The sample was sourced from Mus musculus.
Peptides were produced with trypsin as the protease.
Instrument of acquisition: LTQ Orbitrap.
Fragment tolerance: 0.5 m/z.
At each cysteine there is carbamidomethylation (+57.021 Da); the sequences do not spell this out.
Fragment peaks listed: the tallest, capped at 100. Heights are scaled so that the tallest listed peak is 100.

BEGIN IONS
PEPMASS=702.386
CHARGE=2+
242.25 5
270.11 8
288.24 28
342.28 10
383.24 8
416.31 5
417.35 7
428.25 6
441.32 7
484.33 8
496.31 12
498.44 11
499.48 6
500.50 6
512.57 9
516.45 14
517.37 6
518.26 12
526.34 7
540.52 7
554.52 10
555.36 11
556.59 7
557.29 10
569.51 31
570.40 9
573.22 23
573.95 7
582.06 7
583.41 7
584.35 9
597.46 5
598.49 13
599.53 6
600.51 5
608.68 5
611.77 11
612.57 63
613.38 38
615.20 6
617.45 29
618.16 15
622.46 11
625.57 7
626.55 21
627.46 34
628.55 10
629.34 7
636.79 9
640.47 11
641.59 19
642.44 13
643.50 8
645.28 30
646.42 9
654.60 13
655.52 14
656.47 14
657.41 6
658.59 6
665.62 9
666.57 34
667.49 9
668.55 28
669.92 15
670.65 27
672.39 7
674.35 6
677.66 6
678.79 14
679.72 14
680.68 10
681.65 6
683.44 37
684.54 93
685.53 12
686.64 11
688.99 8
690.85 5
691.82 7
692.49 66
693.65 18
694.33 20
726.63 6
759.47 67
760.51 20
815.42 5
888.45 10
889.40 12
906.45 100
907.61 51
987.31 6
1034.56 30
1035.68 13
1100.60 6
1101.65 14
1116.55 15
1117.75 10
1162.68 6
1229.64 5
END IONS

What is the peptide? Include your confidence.
AVAQKFGGEVELR, probability 99%

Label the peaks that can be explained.
y2 288.24
y3 417.35
y4 516.45
y7 759.47
y8 906.45
y9 1034.56
y10 1162.68
y10 2+ 582.06
b3 242.25
b5 498.44
b9 888.45
b11 1116.55
b12 1229.64
y2-H2O 270.11
y8-NH3 889.40
a4 342.28
a7 674.35
y11 2+ or a6 617.45
y5 or b6 645.28
y4 isotope 517.37
y7 isotope 760.51
y8 isotope 907.61
y9 isotope 1035.68

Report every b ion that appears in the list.
b3, b5, b9, b11 and b12.